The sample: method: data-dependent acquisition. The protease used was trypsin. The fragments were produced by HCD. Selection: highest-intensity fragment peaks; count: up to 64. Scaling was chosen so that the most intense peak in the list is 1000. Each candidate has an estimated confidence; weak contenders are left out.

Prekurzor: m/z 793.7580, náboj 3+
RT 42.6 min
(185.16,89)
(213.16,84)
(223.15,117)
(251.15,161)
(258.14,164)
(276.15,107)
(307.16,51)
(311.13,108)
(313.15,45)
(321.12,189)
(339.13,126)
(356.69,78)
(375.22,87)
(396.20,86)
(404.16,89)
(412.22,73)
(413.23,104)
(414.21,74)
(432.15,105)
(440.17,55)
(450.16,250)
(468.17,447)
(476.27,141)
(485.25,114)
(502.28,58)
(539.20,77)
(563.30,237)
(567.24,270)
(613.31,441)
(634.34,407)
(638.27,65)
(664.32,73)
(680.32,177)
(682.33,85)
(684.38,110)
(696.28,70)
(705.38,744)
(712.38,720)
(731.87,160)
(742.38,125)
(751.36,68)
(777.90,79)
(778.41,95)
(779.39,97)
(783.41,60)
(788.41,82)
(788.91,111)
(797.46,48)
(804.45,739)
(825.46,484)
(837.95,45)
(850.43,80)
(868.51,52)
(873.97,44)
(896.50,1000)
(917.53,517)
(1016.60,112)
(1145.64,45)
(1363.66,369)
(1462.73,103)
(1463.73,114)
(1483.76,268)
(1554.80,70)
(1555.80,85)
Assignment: HIYAQVIAPN[-17.0265]GSEVLVAASTVEK
Probability correct: 0.70
Also possible: n/a
Measured neutral mass: 2378.252 Da
Ions assigned: 276.15 y2; 375.22 y3; 476.27 y4; 563.30 y5; 634.34 y6; 705.38 y7; 804.45 y8; 917.53 y9; 1016.60 y10; 1145.64 y11; 1483.76 y15; 742.38 y15 2+; 1554.80 y16; 777.90 y16 2+; 251.15 b2; 414.21 b3; 485.25 b4; 613.31 b5; 307.16 b5 2+; 712.38 b6; 356.69 b6 2+; 825.46 b7; 413.23 b7 2+; 896.50 b8; 1363.66 b13; 682.33 b13 2+; 1462.73 b14; 731.87 b14 2+; 788.41 b15 2+; 837.95 b16 2+; 258.14 y2-H2O; 396.20 b3-H2O; 223.15 a2; 684.38 a6; 797.46 a7; 868.51 a8; 185.16 VI-CO internal; 213.16 VI internal; 339.13 PN[-17.0265]GS internal; 468.17 PN[-17.0265]GSE internal; 567.24 PN[-17.0265]GSEV internal; 778.41 y16 2+ isotope; 788.91 b15 2+ isotope; 1463.73 b14 isotope; 1555.80 y16 isotope